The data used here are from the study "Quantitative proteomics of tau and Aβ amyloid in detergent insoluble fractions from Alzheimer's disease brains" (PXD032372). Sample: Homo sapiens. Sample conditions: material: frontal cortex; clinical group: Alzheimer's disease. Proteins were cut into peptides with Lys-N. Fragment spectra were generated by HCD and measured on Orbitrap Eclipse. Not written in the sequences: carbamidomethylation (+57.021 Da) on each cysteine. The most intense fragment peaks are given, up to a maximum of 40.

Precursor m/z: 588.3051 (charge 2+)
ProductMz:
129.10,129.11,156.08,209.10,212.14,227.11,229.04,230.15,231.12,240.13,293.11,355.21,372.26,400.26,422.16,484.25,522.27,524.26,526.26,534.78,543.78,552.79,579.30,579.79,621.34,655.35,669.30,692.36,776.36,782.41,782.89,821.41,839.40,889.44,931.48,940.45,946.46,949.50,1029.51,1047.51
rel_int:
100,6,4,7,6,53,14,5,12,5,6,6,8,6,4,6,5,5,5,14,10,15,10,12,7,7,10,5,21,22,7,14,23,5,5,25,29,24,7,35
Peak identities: {"y2 +HA": 227.11, "y3 +K": 355.21, "y4 +E": 484.25, "y6 +YE": 776.36, "y7 +I": 889.44, "y8 +G": 946.46, "y9 +T": 1047.51, "y9^2+": 524.26, "b2 +KT": 230.15, "b4 +GI": 400.26, "b6 +YE": 692.36, "b7 +E": 821.41, "b8 +K": 949.50, "b9^2+ +H": 543.78, "y2-H2O": 209.10, "y9-H2O": 1029.51, "b2-H2O": 212.14, "b8-H2O": 931.48, "b9-H2O^2+": 534.78, "a4": 372.26, "precursor-H2O^2+": 579.30, "precursor-NH3^2+": 579.79, "internal-YE": 293.11, "internal-YEE": 422.16}
Match: KTGIYEEKHA
Confidence: almost certain, 99%
Competing matches: none
Chemical formula: C52H82N14O17
Explained intensity: 53%
Bond coverage: 8 of 9
Protein match: Calnexin (CANX, P27824)
Location: 210-219
Protein's organism: Homo sapiens
Observed mass: 1174.596 Da
Order not shown by the fragments: Y5-E6